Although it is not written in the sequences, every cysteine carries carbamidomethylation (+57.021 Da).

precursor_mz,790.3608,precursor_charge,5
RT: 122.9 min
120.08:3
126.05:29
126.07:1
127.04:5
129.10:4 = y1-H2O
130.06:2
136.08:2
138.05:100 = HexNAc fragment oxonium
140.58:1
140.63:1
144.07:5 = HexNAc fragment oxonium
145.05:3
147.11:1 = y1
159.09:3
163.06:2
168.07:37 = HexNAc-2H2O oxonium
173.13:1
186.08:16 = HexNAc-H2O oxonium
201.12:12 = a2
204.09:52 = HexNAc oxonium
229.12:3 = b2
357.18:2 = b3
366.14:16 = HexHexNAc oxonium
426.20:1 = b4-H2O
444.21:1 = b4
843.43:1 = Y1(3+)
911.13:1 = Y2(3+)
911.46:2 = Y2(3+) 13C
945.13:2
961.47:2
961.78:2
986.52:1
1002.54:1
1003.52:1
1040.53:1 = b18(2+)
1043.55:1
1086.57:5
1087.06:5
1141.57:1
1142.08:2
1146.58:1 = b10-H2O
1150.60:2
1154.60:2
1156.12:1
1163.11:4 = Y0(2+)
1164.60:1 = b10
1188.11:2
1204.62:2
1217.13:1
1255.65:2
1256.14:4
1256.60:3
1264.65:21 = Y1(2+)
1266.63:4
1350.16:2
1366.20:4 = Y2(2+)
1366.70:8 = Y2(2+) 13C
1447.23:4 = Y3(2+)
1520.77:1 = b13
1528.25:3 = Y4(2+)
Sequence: DLQSLEDILHQVEN[+1622.5816]KTSEVK
Conf.: 0.90
Competing matches: none
PTMs: an N-glycan of composition HexNAc4Hex5 on N14 | Chemical formula: C161H267N31O82 | Error: +0.0 ppm | Intensity explained: 76% | Order not fixed by the main ion series: D1-L2, L5-H10, Q11-E13, N14-E18

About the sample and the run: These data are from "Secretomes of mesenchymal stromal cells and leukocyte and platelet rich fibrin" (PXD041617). Source organism: Homo sapiens. Experimental condition: material: L-PRF conditioned medium; extract: conditioned medium, 3 kDa ultrafiltration. Proteolytic enzyme: trypsin. Recorded with HCD fragmentation (instrument: LTQ Orbitrap Elite).